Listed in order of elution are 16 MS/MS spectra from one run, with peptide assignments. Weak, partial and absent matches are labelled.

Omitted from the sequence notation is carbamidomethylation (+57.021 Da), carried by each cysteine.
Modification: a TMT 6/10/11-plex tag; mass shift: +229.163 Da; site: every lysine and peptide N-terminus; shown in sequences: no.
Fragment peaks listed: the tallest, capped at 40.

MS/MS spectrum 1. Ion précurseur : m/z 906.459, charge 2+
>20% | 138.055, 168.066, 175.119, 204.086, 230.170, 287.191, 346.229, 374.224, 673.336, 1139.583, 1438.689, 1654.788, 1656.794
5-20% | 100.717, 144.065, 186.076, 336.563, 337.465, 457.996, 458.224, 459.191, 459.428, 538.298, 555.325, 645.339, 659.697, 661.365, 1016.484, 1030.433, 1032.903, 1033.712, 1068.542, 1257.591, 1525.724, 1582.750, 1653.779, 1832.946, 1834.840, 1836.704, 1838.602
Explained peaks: 175.119 is y1+; 230.170 is tag ion; 287.191 is b1+; 346.229 is a2+; 374.224 is b2+; 538.298 is y5-NH3+; 555.325 is y5+; 645.339 is a5+; 673.336 is b5+; 1016.484 is b10+; 1068.542 is y12+; 1139.583 is y13+; 1257.591 is b13+; 1438.689 is y16+; 1525.724 is y17+
Proposed peptide: GSP(ox)GEAGSAGP(ox)AGPP(ox)GLR [long shot, 35%]
Neutral mass: 1810.903 Da

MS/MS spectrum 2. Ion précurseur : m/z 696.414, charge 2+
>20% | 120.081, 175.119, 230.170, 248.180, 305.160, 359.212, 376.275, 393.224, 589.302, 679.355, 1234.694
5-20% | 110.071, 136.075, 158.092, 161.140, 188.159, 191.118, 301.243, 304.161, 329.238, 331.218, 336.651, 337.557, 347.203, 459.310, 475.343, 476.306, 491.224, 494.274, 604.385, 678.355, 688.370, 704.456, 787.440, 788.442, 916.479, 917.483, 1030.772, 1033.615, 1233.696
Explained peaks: 230.170 is tag ion; 331.218 is a1+; 359.212 is b1+; 376.275 is y1+; 475.343 is y2+; 589.302 is b3+; 604.385 is y3+; 688.370 is b4+; 787.440 is b5+; 788.442 is b5+ isotope; 916.479 is b6+; 917.483 is b6+ isotope
Proposed peptide: ETEVVEVK via the M+1 peak [near certain, 99%]
Calculated monoisotopic mass: 1389.8121 Da | Protein's organism: Mus musculus | Neutral mass: 1390.813 Da (M+1 peak)

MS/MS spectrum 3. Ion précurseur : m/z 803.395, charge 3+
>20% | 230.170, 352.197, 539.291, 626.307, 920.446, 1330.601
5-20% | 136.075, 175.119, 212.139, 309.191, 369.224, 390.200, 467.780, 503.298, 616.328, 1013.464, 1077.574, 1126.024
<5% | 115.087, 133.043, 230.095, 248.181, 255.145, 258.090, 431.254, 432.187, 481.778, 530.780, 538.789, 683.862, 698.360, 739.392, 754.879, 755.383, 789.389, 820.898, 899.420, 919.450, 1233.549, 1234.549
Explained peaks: 133.043 is imm. C(cam); 136.075 is imm. Y; 175.119 is y1+; 230.095 is internal PC-CO; 230.170 is tag ion; 255.145 is y2-NH3+; 258.090 is internal PC; 352.197 is y3-NH3+; 369.224 is y3+; 390.200 is b1+; 431.254 is b3++; 432.187 is internal PGYN; 481.778 is b4++; 530.780 is b5-NH3++; 539.291 is b5++; 616.328 is b7++; 626.307 is y5+; 739.392 is y6+; 754.879 is b9++; 755.383 is b9++ isotope; 899.420 is y7+; 1013.464 is y8+; 1077.574 is b5+; 1233.549 is y10+; 1234.549 is y10+ isotope; 1330.601 is y11+
Proposed peptide: CKNTDPGYNCLPCPPR via the M+1 peak [near certain, 99%]
Calculated monoisotopic mass: 2406.1648 Da | Protein's organism: Mus musculus | Neutral mass: 2407.163 Da (M+1 peak)

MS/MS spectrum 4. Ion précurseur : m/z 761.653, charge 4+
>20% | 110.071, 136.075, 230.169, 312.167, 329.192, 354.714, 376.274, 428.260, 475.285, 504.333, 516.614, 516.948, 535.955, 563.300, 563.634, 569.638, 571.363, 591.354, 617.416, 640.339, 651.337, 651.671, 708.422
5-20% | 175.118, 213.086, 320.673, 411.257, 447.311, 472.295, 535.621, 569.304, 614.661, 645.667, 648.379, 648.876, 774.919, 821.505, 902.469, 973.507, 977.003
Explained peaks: 110.071 is imm. H; 136.075 is imm. Y; 175.118 is y1+; 213.086 is internal PD; 230.169 is tag ion; 312.167 is y3-NH3+; 320.673 is y6++; 329.192 is y3+; 428.260 is y4+; 516.614 is b9+++; 516.948 is b9+++ isotope; 535.621 is b10+++; 535.955 is b10+++ isotope; 569.304 is b11+++; 569.638 is b11+++ isotope; 591.354 is b6++; 640.339 is y6+; 648.379 is b7++; 648.876 is b7++ isotope; 902.469 is y8+; 973.507 is y9+
Proposed peptide: KTHIQDNHDGTYTVAYVPDVPGR via the M+2 peak [very likely, 95%]
Calculated monoisotopic mass: 3040.5772 Da | Protein's organism: Mus musculus | Neutral mass: 3042.583 Da (M+2 peak)

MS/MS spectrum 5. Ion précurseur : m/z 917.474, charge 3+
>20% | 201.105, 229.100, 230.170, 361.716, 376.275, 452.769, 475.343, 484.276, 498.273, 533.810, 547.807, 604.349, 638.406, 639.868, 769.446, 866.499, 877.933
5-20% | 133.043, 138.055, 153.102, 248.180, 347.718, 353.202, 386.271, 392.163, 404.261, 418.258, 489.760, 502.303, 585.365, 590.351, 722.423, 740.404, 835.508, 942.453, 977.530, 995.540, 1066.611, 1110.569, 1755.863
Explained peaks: 133.043 is imm. C(cam); 201.105 is internal PM-CO; 229.100 is internal PM; 230.170 is tag ion; 353.202 is b4-NH3++; 361.716 is b4++; 376.275 is y1+; 386.271 is b1+; 392.163 is internal PMY; 418.258 is b5++; 475.343 is y2+; 489.760 is b6-NH3++; 498.273 is b6++; 547.807 is b7++; 585.365 is b3+; 604.349 is b8++; 638.406 is y3+; 639.868 is b9++; 722.423 is b4+; 740.404 is b11++; 769.446 is y4+; 835.508 is b5+; 866.499 is y5+; 877.933 is b13++; 942.453 is b14++; 977.530 is b6-H2O+; 995.540 is b6+; 1110.569 is y7+
Proposed peptide: RQAHLCVLASNCDEPMYVK via the M+1 peak [near certain, 99%]
Calculated monoisotopic mass: 2748.3915 Da | Protein's organism: Mus musculus | Neutral mass: 2749.400 Da (M+1 peak)

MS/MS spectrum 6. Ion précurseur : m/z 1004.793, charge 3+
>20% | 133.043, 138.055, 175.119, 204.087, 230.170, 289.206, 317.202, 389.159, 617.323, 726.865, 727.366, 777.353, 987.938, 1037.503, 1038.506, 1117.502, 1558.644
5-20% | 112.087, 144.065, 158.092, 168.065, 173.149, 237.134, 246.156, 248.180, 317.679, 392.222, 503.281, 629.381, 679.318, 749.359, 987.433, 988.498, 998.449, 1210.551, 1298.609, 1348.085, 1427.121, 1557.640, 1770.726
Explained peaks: 112.087 is imm. R-NH3; 133.043 is imm. C(cam); 158.092 is y1-NH3+; 175.119 is y1+; 230.170 is tag ion; 246.156 is y2+; 289.206 is a1+; 317.202 is b1+; 389.159 is y3-NH3+; 503.281 is b2+; 617.323 is b3+; 679.318 is y6+; 726.865 is b10++; 727.366 is b10++ isotope; 749.359 is a4+; 777.353 is b4+; 1037.503 is y10+; 1038.506 is y10+ isotope; 1557.640 is y15+; 1558.644 is y15+ isotope
Proposed peptide: SWNCPLPRPDGCMGDTSAVSSVCAR via the M+3 peak [very likely, 90%]
Calculated monoisotopic mass: 3008.3564 Da | Protein's organism: Mus musculus | Neutral mass: 3011.357 Da (M+3 peak)

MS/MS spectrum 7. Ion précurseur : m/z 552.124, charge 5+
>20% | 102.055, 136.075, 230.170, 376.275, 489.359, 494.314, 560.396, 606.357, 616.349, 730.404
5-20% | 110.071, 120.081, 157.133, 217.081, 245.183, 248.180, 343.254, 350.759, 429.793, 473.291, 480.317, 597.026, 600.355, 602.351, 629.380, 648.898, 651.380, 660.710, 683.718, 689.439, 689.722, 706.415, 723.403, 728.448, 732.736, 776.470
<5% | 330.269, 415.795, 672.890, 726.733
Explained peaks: 102.055 is imm. E; 136.075 is imm. Y; 217.081 is internal SE; 230.170 is tag ion; 245.183 is y2++; 343.254 is b1+; 350.759 is b2++; 376.275 is y1+; 429.793 is b4++; 473.291 is internal DK; 489.359 is y2+; 494.314 is b5++; 560.396 is y3+; 606.357 is b10+++; 616.349 is b7++; 648.898 is y7++; 660.710 is b11+++; 672.890 is b8++; 689.439 is y4+; 689.722 is b12+++; 706.415 is y8++; 730.404 is b9++; 732.736 is b13+++; 776.470 is y5+
Proposed peptide: LKGTEDELDKYSEALK via the M+1 peak [near certain, 99%]
Calculated monoisotopic mass: 2754.5827 Da | Neutral mass: 2755.584 Da (M+1 peak)

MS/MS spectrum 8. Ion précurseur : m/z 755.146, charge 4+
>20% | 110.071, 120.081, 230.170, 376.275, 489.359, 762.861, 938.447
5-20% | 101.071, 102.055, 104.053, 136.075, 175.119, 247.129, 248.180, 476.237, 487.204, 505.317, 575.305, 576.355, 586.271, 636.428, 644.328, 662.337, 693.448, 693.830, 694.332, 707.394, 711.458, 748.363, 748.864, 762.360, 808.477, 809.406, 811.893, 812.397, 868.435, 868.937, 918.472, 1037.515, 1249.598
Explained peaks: 102.055 is imm. E; 104.053 is imm. M; 110.071 is imm. H; 120.081 is imm. F; 230.170 is tag ion; 376.275 is y1+; 476.237 is b2+; 487.204 is internal PDHH; 489.359 is y2+; 575.305 is b3+; 586.271 is internal PDHHV; 636.428 is y3+; 644.328 is b4-H2O+; 662.337 is b4+; 693.448 is y4+; 693.830 is b10++; 694.332 is b10++ isotope; 762.360 is b11++; 762.861 is b11++ isotope; 808.477 is y5+; 809.406 is b5+; 811.893 is b12++; 812.397 is b12++ isotope; 868.435 is b13++; 868.937 is b13++ isotope; 938.447 is b6+; 1037.515 is b7+; 1249.598 is b9+
Proposed peptide: DMVSFEVPDHHVLVTASNDGFIK via the M+2 peak [very likely, 95%]
Calculated monoisotopic mass: 3014.5577 Da | Protein's organism: Mus musculus | Neutral mass: 3016.555 Da (M+2 peak)

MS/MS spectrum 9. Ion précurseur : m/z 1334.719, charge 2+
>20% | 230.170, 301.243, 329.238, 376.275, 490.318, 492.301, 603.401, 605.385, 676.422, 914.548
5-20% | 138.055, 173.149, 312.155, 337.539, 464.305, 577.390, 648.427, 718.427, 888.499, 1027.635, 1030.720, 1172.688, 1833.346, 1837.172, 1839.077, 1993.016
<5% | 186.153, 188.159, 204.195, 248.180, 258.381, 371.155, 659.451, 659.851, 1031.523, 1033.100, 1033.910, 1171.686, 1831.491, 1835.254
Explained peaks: 230.170 is tag ion; 301.243 is a1+; 312.155 is internal PVD; 329.238 is b1+; 371.155 is internal PDGT; 376.275 is y1+; 464.305 is a2+; 490.318 is y2+; 492.301 is b2+; 577.390 is a3+; 603.401 is y3+; 605.385 is b3+; 648.427 is a4+; 676.422 is b4+; 718.427 is y4+; 888.499 is b6+; 914.548 is y6+; 1027.635 is y7+; 1171.686 is y9+; 1172.688 is y9+ isotope
Proposed peptide: VYLAPDGTSAEYGSIPVDINK via the M+1 peak [near certain, 99%]
Calculated monoisotopic mass: 2666.4209 Da | Neutral mass: 2667.423 Da (M+1 peak)

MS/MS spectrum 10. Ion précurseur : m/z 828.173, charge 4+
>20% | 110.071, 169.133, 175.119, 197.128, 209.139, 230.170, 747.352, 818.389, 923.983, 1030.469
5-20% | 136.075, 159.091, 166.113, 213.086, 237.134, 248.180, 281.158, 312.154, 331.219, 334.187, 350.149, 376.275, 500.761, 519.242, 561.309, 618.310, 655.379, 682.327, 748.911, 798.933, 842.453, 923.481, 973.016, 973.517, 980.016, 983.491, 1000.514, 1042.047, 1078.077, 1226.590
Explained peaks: 110.071 is imm. H; 136.075 is imm. Y; 159.091 is imm. W; 166.113 is y2++; 169.133 is internal PV-CO; 175.119 is y1+; 197.128 is internal PV; 209.139 is internal VH-CO; 213.086 is internal PD; 230.170 is tag ion; 237.134 is internal VH; 281.158 is y4++; 312.154 is internal DPV; 331.219 is y2+; 334.187 is internal PVH; 350.149 is internal YW; 500.761 is y8++; 519.242 is b2+; 561.309 is y4+; 618.310 is b3+; 682.327 is b10++; 747.352 is b4+; 748.911 is y13++; 818.389 is b5+; 923.481 is y15++; 923.983 is y15++ isotope; 973.016 is y16++; 973.517 is y16++ isotope; 983.491 is y8-NH3+; 1000.514 is y8+; 1030.469 is b7+; 1226.590 is b9+
Proposed peptide: CEVEAPDPVHVYWLLNGVPVQDTERR via the M+2 peak [near certain, 98%]
Calculated monoisotopic mass: 3306.6658 Da | Protein's organism: Mus musculus | Neutral mass: 3308.663 Da (M+2 peak)

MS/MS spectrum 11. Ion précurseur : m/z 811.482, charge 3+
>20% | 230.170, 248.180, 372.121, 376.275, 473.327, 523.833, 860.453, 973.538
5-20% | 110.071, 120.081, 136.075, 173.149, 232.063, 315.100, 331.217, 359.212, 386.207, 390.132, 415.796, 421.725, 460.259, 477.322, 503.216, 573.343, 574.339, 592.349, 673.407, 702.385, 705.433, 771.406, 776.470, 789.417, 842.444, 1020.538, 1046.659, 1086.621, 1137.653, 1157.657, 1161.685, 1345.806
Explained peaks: 230.170 is tag ion; 331.217 is a1+; 359.212 is b1+; 376.275 is y1+; 415.796 is y3++; 460.259 is b2+; 473.327 is y2+; 523.833 is y5++; 573.343 is b3+; 574.339 is internal SEK; 673.407 is y8++; 702.385 is b4+; 771.406 is b5-H2O+; 789.417 is b5+; 842.444 is b6-H2O+; 860.453 is b6+; 973.538 is b7+; 1046.659 is y5+; 1086.621 is b8+; 1157.657 is b9+; 1161.685 is y6+; 1345.806 is y8+
Proposed peptide: ETLESALIALDSEKPK via the M+1 peak [near certain, 99%]
Calculated monoisotopic mass: 2430.4190 Da | Protein's organism: Mus musculus | Neutral mass: 2431.424 Da (M+1 peak)

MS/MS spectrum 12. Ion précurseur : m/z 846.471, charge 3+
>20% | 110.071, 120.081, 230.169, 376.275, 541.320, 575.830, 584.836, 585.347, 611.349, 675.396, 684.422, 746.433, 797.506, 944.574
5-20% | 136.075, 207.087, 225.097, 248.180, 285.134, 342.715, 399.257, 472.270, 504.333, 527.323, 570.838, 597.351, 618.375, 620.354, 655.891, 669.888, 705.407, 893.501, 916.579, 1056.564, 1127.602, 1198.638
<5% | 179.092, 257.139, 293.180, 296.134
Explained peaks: 110.071 is imm. H; 120.081 is imm. F; 136.075 is imm. Y; 207.087 is internal HS-H2O; 225.097 is internal HS; 230.169 is tag ion; 257.139 is internal FH-CO; 285.134 is internal FH; 296.134 is internal HSA; 376.275 is y1+; 472.270 is b2+; 504.333 is y2+; 541.320 is b7++; 575.830 is b8-H2O++; 584.836 is b8++; 611.349 is b9-H2O++; 618.375 is y3+; 620.354 is b9++; 669.888 is b10++; 675.396 is y4+; 684.422 is b4+; 705.407 is b11++; 746.433 is y5+; 797.506 is b5+; 893.501 is y6+; 916.579 is a6+; 944.574 is b6+; 1056.564 is y7+; 1127.602 is y8+; 1198.638 is y9+
Proposed peptide: NQLVLFHSAVAAYFAGNQK via the M+1 peak [near certain, 99%]
Calculated monoisotopic mass: 2535.4004 Da | Neutral mass: 2536.391 Da (M+1 peak)

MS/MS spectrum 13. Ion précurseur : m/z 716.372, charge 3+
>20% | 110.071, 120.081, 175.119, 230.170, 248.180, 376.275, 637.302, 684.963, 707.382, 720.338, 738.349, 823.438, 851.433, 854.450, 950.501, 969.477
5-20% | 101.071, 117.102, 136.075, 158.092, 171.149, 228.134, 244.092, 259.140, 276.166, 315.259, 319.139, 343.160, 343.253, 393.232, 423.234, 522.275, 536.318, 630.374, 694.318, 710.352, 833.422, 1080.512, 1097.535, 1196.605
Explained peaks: 101.071 is imm. Q; 120.081 is imm. F; 136.075 is imm. Y; 158.092 is y1-NH3+; 175.119 is y1+; 228.134 is internal VQ; 230.170 is tag ion; 244.092 is internal QD; 259.140 is y2-NH3+; 276.166 is y2+; 319.139 is internal FGN; 343.160 is internal VQD; 393.232 is b1+; 423.234 is y3+; 522.275 is b2+; 536.318 is y4+; 637.302 is b3+; 707.382 is y6+; 710.352 is a4+; 720.338 is b4-H2O+; 738.349 is b4+; 823.438 is a5+; 833.422 is b5-H2O+; 851.433 is b5+; 854.450 is y7+; 950.501 is b6+; 969.477 is y8+; 1080.512 is y9-NH3+; 1097.535 is y9+; 1196.605 is y10+
Proposed peptide: YEDTLVVQDFGNIFTR via the M+1 peak [near certain, 99%]
Calculated monoisotopic mass: 2145.0945 Da | Protein's organism: Mus musculus | Neutral mass: 2146.094 Da (M+1 peak)

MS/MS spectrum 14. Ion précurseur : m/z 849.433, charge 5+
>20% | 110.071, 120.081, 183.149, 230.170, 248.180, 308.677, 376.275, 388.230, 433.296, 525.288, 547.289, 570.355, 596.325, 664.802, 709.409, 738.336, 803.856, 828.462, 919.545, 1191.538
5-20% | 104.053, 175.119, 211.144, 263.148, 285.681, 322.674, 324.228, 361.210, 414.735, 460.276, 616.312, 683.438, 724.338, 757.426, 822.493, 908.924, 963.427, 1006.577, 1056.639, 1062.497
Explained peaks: 104.053 is imm. M; 110.071 is imm. H; 120.081 is imm. F; 175.119 is y1+; 183.149 is internal PI-CO; 211.144 is internal PI; 230.170 is tag ion; 263.148 is y5++; 324.228 is internal PIL; 388.230 is y4+; 460.276 is y9++; 525.288 is y5+; 596.325 is y6+; 616.312 is b4+; 664.802 is b10++; 709.409 is y7+; 738.336 is b11++; 803.856 is b12++; 822.493 is y8+; 908.924 is b14++; 919.545 is y9+; 963.427 is b7+; 1006.577 is y10+; 1062.497 is b8+; 1191.538 is b9+
Proposed peptide: GDVDMSEVEHFMPILMEKEEEGMLSPILAHGGVR via the M+2 peak [very likely, 90%]
Calculated monoisotopic mass: 4240.1082 Da | Protein's organism: Mus musculus | Neutral mass: 4242.129 Da (M+2 peak)

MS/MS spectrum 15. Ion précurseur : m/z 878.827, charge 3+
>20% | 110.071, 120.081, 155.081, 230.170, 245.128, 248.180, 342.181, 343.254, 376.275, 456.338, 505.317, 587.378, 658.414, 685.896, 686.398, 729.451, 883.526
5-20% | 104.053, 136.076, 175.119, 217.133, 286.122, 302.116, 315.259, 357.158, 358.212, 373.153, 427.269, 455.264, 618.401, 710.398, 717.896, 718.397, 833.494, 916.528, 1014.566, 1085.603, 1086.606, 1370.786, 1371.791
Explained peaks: 104.053 is imm. M; 120.081 is imm. F; 155.081 is internal PG; 217.133 is internal PF-CO; 230.170 is tag ion; 245.128 is internal PF; 286.122 is internal PGM; 315.259 is a1+; 342.181 is internal PPF; 343.254 is b1+; 357.158 is internal APGM; 358.212 is internal PFI; 376.275 is y1+; 455.264 is internal IPPF; 456.338 is b2+; 505.317 is y2+; 587.378 is b3+; 618.401 is y3+; 658.414 is b4+; 685.896 is y10-CH4SO++; 686.398 is y10-CH4SO++ isotope; 717.896 is y10++; 718.397 is y10++ isotope; 729.451 is b5+; 833.494 is y5+; 883.526 is b7+; 916.528 is y6-CH4SO+; 1014.566 is b8+; 1085.603 is b9+; 1086.606 is b9+ isotope; 1370.786 is y10-CH4SO+; 1371.791 is y10-CH4SO+ isotope
Proposed peptide: ILMAAPGMAIPPFIM(ox)NTLEK via the M+2 peak [very likely, 85%]; alternatively ILMAAPGMAIP(ox)PFIMNTLEK via the M+2 peak [long shot, 5%]; alternatively ILMAAPGMAIPP(ox)FIMNTLEK via the M+2 peak [long shot, 5%]
The doubt is over which residue is modified.
Calculated monoisotopic mass: 2631.4608 Da | Protein's organism: Mus musculus | Neutral mass: 2633.459 Da (M+2 peak)

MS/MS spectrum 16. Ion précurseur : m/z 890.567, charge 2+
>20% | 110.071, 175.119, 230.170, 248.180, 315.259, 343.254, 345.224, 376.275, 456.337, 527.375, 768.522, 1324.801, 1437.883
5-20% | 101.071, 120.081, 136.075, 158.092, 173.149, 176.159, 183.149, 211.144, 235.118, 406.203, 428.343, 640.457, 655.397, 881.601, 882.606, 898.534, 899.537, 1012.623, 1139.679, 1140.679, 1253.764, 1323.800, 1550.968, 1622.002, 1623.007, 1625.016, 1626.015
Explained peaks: 101.071 is imm. Q; 158.092 is y1-NH3+; 175.119 is y1+; 230.170 is tag ion; 315.259 is a1+; 343.254 is b1+; 345.224 is y3+; 428.343 is a2+; 456.337 is b2+; 527.375 is b3+; 640.457 is b4+; 768.522 is b5+; 881.601 is b6+; 882.606 is b6+ isotope; 898.534 is y8+; 899.537 is y8+ isotope; 1139.679 is y10+; 1140.679 is y10+ isotope; 1323.800 is y12+; 1324.801 is y12+ isotope
Proposed peptide: LIALQIPLLTEGIR via the M+1 peak [near certain, 99%]
Calculated monoisotopic mass: 1778.1232 Da | Protein's organism: Mus musculus | Neutral mass: 1779.119 Da (M+1 peak)

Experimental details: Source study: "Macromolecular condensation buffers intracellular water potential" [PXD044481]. The sample was sourced from Mus musculus. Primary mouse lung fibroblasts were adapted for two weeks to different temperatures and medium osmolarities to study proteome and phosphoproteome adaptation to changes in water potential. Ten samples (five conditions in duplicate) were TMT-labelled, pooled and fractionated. Lysis in urea, Lys-C/trypsin digestion, TMT10plex labelling, pooled, basic pH reverse-phase fractionation into 18 fractions, nanoLC-MS/MS on Q Exactive Plus, data-dependent acquisition. Conditions of this sample: material: primary lung fibroblasts; tmt channels: control, hypoosmotic, hyperosmotic, low temperature, high temperature (duplicates) mixed in one run. The digest was prepared with trypsin. The spectra were recorded with HCD fragmentation.